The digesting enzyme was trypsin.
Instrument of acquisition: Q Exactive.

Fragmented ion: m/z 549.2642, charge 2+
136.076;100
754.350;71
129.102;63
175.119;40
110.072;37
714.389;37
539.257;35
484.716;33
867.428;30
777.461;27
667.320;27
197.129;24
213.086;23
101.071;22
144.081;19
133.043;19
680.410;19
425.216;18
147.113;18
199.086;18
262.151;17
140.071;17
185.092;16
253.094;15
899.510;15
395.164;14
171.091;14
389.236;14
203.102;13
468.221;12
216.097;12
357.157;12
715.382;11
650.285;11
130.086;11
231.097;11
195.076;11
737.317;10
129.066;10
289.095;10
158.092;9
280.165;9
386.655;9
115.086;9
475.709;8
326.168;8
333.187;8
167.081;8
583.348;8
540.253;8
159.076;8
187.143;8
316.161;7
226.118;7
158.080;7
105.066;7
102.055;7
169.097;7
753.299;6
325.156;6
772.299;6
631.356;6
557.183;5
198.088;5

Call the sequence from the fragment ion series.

Precursor at m/z 549.2642 and 2+, hence neutral mass 1096.514 Da.

With water plus a proton (19.018) as the starting point, the y ladder from the C-terminus reads:
y1 175.119: +156.101 = R
y2 262.151: +87.032 = S
y3 425.216: +163.065 = Y
y4 539.257: +114.041 = N
y5 667.320: +128.063 = Q
y6 754.350: +87.030 = S
y7 867.428: +113.078 = L/I
Taking the last y ion from MH+ leaves 230.09 = possibly E + T, or M + V

Putting the steps together: <230.09>LSQNYSR. This is not a full sequence. Leu and Ile weigh the same, so both are written L.

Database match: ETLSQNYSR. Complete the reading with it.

230.09 = ET (calculated 230.090)
Whole peptide: calculated 1096.515 Da, measured 1096.514.

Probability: 99%
Peaks accounted for: 101.071 Imm-Q | 102.055 a1 | 136.076 Imm-Y | 158.092 y1-NH3 | 175.119 y1 | 203.102 a2 | 213.086 b2-H2O | 231.097 b2 | 262.151 y2 | 325.156 y5-H2O++ | 326.168 b3-H2O | 425.216 y3 | 539.257 y4 | 540.253 precursor-H2O++ | 650.285 y5-NH3 | 667.320 y5 | 737.317 y6-NH3 | 754.350 y6 | 867.428 y7